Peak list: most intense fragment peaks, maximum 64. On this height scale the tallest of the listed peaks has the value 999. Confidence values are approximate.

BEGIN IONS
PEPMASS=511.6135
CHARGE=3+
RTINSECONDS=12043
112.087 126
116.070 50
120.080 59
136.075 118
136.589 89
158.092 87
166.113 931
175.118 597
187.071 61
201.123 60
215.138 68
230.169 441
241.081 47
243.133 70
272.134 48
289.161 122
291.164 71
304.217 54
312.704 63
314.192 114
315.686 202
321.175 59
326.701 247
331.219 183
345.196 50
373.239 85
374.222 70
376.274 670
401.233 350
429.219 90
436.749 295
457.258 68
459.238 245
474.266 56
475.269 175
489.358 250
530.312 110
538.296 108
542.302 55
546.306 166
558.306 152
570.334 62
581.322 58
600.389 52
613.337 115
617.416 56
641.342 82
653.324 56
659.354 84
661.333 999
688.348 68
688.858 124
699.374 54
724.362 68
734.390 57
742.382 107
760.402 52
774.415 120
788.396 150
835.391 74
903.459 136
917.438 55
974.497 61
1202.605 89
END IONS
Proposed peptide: [TMT6plex]-SGTADLEALDRR [99%]
Elemental formula: C60[13C]4H110N19[15N]O23
Calculated monoisotopic mass: 1531.8157 Da
Bond coverage: 9 of 11
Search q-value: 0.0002
Source protein: Cyclic nucleotide-binding domain-containing protein (CHLRE_16g674550v5, A0A2K3CVH6)
Protein positions: 528-539
Order not shown by the fragments: S1-G2, L9-D10
Interpreted peaks: 112.087 Imm-R-NH3, 158.092 y1-NH3, 166.113 y2 2+, 175.118 y1, 187.071 internal AD, 215.138 internal LE-CO, 230.169 cleaved tag, 243.133 internal LE, 272.134 internal DR, 314.192 y2-NH3, 315.686 y5 2+, 331.219 y2, 374.222 b2, 429.219 y3-NH3, 436.749 y7 2+, 457.258 b3-H2O, 475.269 b3, 542.302 y4-NH3, 546.306 b4, 613.337 y5-NH3, 661.333 b5, 742.382 y6-NH3, 774.415 b6, 903.459 b7, 974.497 b8, 1202.605 b10

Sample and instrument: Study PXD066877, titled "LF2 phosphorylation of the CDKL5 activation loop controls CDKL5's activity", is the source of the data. The sample was prepared from Chlamydomonas reinhardtii. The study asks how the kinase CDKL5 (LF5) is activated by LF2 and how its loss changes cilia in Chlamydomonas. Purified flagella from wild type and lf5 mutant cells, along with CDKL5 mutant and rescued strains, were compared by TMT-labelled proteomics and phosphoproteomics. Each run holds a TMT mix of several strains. Proteolytic enzyme: trypsin. Method used for fragmentation: HCD.